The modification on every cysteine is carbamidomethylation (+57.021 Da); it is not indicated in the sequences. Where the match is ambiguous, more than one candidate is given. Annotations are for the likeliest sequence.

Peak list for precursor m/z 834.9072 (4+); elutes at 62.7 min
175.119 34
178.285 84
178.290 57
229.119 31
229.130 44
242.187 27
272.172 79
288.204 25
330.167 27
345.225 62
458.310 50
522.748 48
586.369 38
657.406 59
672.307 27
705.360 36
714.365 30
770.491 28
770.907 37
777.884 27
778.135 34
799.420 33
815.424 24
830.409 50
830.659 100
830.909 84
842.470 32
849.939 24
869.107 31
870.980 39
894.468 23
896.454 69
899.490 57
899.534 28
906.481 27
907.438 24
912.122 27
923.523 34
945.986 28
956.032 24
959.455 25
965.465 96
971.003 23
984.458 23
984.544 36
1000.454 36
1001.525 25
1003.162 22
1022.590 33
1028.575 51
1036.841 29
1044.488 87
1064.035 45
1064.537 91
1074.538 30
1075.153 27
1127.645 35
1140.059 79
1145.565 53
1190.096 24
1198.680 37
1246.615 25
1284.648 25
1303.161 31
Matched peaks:
m/z 830.659: precursor-NH3++++
m/z 965.465: y24+++
m/z 830.909: precursor-NH3++++ isotope
m/z 1140.059: y19++
m/z 896.454: y15++
m/z 830.409: precursor-H2O++++
m/z 175.119: y1+
m/z 778.135: y26++++ isotope
m/z 1303.161: y22++
m/z 869.107: y22+++
m/z 229.119: b2+
m/z 1074.538: y18++
m/z 1036.841: y26+++
m/z 945.986: y16++
m/z 777.884: y26++++
m/z 912.122: y23+++
m/z 330.167: b3+
m/z 1246.615: y21++
m/z 959.455: b8+
m/z 1003.162: y25+++
Possible sequences: {"LDTLCELNVMEQVYNLGHSTIMQSAWKR": 0.90}
Molecular formula: C144H230N40O45S3
Calculated mass: 3335.6101 Da
Mass error: -3.1 ppm
Share of listed intensity explained: 33%
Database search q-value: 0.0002
Source protein: Carbonic anhydrase 2 (can, P61517)
Protein's organism: Escherichia coli
Another precursor seems to contribute: AELDGKPVIVCSTGIGGPSTSIAVEELAQLGIR (4+), giving y2+ 288.204, y3+ 345.225, y4+ 458.310, y5+ 586.369, y6+ 657.406, y7+ 770.491, y8+ 899.534, b9+ 923.523, b10+ 1022.590, y9+ 1028.575, y10+ 1127.645, y11+ 1198.680

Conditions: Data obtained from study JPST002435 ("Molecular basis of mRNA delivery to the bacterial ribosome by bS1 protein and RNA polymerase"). This one is from Escherichia coli. Enzyme: trypsin. MS/MS on Orbitrap Fusion Lumos, fragmentation by HCD.